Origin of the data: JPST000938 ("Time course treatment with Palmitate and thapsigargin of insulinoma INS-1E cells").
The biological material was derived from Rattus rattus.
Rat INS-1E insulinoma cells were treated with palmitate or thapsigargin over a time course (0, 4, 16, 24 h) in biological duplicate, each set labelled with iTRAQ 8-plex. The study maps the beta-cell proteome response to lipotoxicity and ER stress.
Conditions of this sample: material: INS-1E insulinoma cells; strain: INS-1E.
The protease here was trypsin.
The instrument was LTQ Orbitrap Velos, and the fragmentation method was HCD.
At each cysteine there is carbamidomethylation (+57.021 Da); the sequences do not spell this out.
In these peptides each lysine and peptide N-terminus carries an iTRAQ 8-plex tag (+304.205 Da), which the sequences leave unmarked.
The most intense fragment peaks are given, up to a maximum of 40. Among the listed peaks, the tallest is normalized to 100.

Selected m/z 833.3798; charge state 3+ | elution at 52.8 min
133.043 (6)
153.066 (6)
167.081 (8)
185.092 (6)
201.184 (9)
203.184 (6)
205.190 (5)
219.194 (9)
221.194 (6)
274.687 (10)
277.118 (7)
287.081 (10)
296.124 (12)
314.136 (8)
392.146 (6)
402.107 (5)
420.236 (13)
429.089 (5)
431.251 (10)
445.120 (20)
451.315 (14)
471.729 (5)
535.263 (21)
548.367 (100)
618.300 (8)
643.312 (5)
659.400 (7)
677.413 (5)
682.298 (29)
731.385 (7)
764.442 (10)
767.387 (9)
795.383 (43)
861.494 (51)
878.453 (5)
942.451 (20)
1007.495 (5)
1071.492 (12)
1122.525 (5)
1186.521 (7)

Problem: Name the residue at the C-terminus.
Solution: Lysine, i.e. K.

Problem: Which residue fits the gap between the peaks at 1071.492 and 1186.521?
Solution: The distance between the peaks is 115.029, which fits the residue mass of aspartate (D), 115.027.

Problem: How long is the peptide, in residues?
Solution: Residue count: 16.

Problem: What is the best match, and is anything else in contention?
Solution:
* DDM[Oxidation]IFEDCGSM[Oxidation]PSEPK | confident, 99%

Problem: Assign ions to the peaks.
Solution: 451.32 -> y(1)+ +K | 548.37 -> y(2)+ +P | 274.69 -> y(2)++ | 677.41 -> y(3)+ +E | 764.44 -> y(4)+ +S | 861.49 -> y(5)+ +P | 431.25 -> y(5)++ | 420.24 -> b(1)+ +D | 535.26 -> b(2)+ +D | 682.30 -> b(3)+ +M[Oxidation] | 795.38 -> b(4)+ +I | 942.45 -> b(5)+ +F | 1071.49 -> b(6)+ +E | 1186.52 -> b(7)+ +D | 659.40 -> y(3)-H2O+ | 618.30 -> b(3)-CH4SO+ | 731.39 -> b(4)-CH4SO+ | 878.45 -> b(5)-CH4SO+ | 1007.50 -> b(6)-CH4SO+ | 1122.53 -> b(7)-CH4SO+ | 767.39 -> a(4)+ | 167.08 -> internal-PS-H2O | 185.09 -> internal-PS | 277.12 -> internal-FE | 296.12 -> internal-PSE-H2O | 314.14 -> internal-PSE | 392.15 -> internal-FED | 133.04 -> C(cam) immonium